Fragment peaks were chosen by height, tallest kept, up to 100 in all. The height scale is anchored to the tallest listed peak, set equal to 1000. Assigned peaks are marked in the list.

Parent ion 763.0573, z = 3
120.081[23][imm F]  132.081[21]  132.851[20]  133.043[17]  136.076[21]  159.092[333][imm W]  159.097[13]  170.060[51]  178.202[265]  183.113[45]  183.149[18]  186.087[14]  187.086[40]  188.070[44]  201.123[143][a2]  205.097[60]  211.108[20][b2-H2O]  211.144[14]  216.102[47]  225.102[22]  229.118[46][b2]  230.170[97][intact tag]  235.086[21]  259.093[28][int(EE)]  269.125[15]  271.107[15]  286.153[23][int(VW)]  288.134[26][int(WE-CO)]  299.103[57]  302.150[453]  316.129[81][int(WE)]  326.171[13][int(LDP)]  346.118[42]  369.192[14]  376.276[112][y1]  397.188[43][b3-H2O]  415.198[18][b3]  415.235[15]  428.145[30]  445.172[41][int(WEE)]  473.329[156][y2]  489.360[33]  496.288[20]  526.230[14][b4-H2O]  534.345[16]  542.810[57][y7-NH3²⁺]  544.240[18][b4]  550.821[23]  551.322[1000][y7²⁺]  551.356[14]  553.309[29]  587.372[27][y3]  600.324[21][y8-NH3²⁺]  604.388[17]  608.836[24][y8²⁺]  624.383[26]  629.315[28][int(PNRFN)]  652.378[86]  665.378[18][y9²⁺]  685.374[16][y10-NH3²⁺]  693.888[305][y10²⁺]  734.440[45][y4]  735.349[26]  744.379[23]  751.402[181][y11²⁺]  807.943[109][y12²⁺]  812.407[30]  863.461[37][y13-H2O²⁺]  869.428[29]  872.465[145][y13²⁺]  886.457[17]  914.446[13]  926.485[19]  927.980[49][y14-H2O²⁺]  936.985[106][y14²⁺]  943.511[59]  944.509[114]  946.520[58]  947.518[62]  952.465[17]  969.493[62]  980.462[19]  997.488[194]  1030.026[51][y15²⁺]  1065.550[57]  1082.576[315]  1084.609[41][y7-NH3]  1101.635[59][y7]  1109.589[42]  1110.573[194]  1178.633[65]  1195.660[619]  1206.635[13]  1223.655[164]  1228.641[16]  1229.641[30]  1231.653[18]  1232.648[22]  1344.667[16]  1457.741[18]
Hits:
* EVWEELDGLDPNRFNPK[TMT6plex] [very strong]
Molecular formula: C100[13C]4H156N25[15N]O32
Monoisotopic mass: 2286.1484 Da
Share of listed intensity explained: 47%
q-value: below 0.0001
Source protein: Nucleobindin-1 (Nucb1, Q02819)
Observed mass: 2286.150 Da

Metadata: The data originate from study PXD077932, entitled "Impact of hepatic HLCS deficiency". In terms of species, the sample is from Mus musculus. Conditions of this sample: run type: fraction series; material: liver; genotype: Hlcs floxed; time: 24 h fasted; tmt mix: eGFP-injected control and iCre-injected Hlcs liver knockout; fraction: 17. The digesting enzyme was trypsin. Recorded with HCD fragmentation (instrument: Orbitrap Fusion Lumos).